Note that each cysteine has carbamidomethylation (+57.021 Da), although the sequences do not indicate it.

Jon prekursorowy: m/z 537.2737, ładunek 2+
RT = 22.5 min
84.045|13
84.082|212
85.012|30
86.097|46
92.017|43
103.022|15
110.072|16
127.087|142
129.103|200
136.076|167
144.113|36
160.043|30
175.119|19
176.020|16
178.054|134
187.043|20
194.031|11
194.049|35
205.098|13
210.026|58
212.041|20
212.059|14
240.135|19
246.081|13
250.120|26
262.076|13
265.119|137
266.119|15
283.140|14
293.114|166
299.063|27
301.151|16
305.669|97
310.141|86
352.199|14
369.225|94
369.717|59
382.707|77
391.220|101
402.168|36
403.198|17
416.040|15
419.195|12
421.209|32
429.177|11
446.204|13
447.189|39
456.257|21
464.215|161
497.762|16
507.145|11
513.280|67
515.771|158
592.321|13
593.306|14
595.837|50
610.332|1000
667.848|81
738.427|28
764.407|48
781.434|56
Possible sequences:
1. YEK[+43.0058]PGSPPR	very likely, 90%
Calculated mass: 1072.5302 Da
Cleavages seen: 6 of 8
Protein: Fibronectin (FN1, P02751)
Protein positions: 2028-2036
Organism: Homo sapiens
Order taken from the database: Y1-E2
Peak labels:
ion	m/z
y1	175.119
y3	369.225
y4	456.257
y5	513.280
y6	610.332
y6++	305.669
y7	781.434
y7++	391.220
b2	293.114
b3	464.215
y3-NH3	352.199
y6-H2O	592.321
y6-NH3	593.306
y7-NH3	764.407
y7-NH3++	382.707
b3-H2O	446.204
b3-NH3	447.189
a2	265.119
int EK[+43.0058]-H2O	283.140
int EK[+43.0058]	301.151
immonium E-H2O	84.045
immonium Y	136.076

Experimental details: Sample origin: Homo sapiens. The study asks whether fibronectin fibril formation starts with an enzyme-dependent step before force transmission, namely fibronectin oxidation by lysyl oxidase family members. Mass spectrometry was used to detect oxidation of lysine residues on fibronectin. Digest: trypsin. MS/MS fragmentation: HCD.